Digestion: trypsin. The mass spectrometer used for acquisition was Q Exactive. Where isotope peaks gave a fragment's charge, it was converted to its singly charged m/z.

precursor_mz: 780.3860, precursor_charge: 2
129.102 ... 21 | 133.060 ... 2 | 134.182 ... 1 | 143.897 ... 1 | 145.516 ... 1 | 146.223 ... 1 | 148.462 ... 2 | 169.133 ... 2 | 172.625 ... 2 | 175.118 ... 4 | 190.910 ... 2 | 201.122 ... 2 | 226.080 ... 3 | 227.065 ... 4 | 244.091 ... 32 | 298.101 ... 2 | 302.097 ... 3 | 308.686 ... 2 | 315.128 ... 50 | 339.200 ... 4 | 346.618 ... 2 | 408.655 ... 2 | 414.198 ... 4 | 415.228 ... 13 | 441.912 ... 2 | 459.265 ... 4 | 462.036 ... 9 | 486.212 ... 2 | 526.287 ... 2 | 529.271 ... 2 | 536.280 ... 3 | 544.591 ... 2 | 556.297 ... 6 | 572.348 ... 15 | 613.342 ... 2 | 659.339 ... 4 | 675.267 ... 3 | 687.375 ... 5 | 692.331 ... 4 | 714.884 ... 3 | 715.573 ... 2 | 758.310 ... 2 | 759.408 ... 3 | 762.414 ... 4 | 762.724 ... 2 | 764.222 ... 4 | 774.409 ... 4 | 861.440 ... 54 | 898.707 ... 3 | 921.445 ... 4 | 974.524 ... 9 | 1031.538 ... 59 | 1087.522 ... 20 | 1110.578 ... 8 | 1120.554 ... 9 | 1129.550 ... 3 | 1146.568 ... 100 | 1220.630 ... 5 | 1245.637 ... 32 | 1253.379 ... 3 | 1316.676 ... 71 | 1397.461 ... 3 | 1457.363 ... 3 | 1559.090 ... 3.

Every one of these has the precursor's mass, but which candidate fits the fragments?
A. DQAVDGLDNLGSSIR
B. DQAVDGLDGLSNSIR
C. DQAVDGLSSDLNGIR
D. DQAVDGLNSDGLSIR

Option C.

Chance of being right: 99%
Marked peaks:
  175.118 y1
  201.122 LS internal
  226.080 b2-18
  227.065 b2-17
  244.091 b2
  298.101 b3-17
  315.128 b3
  414.198 b4
  459.265 y4
  572.348 y5
  687.375 y6
  774.409 y7
  861.440 y8
  974.524 y9
  1031.538 y10
  1129.550 y11-17
  1146.568 y11
  1245.637 y12
  1316.676 y13